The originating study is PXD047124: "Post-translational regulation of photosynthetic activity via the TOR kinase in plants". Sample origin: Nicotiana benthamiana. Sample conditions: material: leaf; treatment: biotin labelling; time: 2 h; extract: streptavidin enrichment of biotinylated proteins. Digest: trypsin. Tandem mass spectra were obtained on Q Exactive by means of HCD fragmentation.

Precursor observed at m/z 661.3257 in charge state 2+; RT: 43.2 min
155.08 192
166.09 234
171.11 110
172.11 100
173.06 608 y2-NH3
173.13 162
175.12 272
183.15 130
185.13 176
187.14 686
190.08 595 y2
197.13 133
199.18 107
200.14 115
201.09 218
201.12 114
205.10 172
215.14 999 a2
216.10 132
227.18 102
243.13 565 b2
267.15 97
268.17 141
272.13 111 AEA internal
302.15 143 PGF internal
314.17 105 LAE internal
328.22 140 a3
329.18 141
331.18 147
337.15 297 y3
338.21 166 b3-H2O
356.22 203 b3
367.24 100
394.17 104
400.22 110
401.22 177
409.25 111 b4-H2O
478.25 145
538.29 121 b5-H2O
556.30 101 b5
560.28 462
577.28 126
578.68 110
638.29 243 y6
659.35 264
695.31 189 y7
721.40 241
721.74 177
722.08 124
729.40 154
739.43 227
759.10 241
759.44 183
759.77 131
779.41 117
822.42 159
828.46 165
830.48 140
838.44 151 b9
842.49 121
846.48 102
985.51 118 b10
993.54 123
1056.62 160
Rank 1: ELLAEAGPGFFGN
Confidence: firm
Chemical formula: C61H88N14O19; Calculated mass: 1320.6350 Da; Share of listed intensity explained: 39%; Backbone bonds with an ion: 8 of 12; Observed mass: 1320.637 Da; Stretches of unproven order: E1-L2, A4-E5, P8-G9, G12-N13